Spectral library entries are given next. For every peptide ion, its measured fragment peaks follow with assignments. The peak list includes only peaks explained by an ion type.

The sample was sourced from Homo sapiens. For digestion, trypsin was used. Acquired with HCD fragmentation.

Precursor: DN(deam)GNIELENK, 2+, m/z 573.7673
102.055 28 Imm-E
129.102 82 y1-H2O
130.086 15 y1-NH3
147.113 30 y1
172.072 21 int(GN)
203.066 58 a2
215.139 21 int(IE-CO)
231.061 79 b2
243.134 38 int(IE)
244.093 20 int(EN)
244.129 28 y2-NH3
261.156 100 y2
288.083 23 b3
357.177 13 int(NIE)
372.188 45 y3-H2O
384.115 15 b4-H2O
390.198 32 y3
402.125 30 b4
503.282 66 y4
614.314 30 y5-H2O
632.325 67 y5
745.409 34 y6
916.473 25 y8
P(correct): 99%